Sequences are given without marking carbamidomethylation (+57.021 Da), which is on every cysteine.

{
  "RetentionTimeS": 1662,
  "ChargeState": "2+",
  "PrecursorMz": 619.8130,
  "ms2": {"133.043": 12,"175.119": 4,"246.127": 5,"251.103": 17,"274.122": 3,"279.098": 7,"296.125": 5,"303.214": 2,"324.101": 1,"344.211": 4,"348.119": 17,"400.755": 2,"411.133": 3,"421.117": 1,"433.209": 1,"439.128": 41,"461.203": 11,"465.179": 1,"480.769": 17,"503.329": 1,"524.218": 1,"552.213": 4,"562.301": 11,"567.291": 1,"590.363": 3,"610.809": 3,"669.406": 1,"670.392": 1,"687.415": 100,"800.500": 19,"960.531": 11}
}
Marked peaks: 133.043 -> C(cam) immonium | 175.119 -> y1 | 246.127 -> int(CL-CO) | 251.103 -> a2 | 274.122 -> int(CL) | 279.098 -> b2 | 303.214 -> y2 | 324.101 -> int(YC) | 344.211 -> y6++ | 400.755 -> y7++ | 411.133 -> a3 | 421.117 -> b3-H2O | 439.128 -> b3 | 480.769 -> y8++ | 503.329 -> y4 | 524.218 -> a4 | 552.213 -> b4 | 562.301 -> y9++ | 590.363 -> y5 | 610.809 -> p-H2O++ | 669.406 -> y6-H2O | 670.392 -> y6-NH3 | 687.415 -> y6 | 800.500 -> y7 | 960.531 -> y8
Peptide: DYCLPSSIKR [very strong]
Modifications: only the fixed ones
Precursor mass error: -0.9 ppm
Share of listed intensity explained: 89%
Backbone bonds with an ion: 8 of 9
Order not fixed by the main ion series: S7-I8

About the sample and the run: Recorded for this sample: run type: standard. For these spectra the fragmentation method was HCD. Material: synthetic peptides.